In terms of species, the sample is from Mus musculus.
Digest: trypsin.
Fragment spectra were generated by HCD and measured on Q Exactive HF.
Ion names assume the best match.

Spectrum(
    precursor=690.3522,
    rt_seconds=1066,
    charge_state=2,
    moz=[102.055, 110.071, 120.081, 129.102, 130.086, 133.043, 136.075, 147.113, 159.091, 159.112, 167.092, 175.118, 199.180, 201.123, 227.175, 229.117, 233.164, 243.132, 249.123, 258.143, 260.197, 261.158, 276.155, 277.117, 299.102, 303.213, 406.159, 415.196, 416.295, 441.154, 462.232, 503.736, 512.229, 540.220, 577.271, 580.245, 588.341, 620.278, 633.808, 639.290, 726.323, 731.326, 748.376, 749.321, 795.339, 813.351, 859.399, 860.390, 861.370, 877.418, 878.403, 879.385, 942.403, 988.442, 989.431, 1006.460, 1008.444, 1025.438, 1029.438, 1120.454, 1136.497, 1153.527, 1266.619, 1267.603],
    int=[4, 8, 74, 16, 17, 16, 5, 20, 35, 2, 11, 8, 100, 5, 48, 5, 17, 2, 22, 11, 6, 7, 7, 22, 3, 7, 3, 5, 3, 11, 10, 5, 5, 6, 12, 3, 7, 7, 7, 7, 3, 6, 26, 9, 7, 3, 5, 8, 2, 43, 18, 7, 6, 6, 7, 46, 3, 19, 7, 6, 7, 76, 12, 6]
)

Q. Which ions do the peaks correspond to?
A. 102.055 imm E, 120.081 imm F, 129.102 y1-H2O, 130.086 y1-NH3, 133.043 imm C(cam), 147.113 y1, 199.180 a2, 227.175 b2, 233.164 internal LF-CO, 249.123 internal FE-CO, 261.158 internal LF, 277.117 internal FE, 303.213 y2, 406.159 internal FEE, 416.295 y3, 503.736 y7(2+), 577.271 y8(2+), 588.341 y4, 633.808 y9(2+), 748.376 y5, 859.399 y6-H2O, 860.390 y6-NH3, 877.418 y6, 988.442 y7-H2O, 989.431 y7-NH3, 1006.460 y7, 1136.497 y8-NH3, 1153.527 y8, 1266.619 y9

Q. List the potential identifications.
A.
1. ILFEEC[+57.0215]D[+57.0215]LRK, good

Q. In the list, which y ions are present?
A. y1, y2, y3, y4, y5, y6, y7, y8 and y9.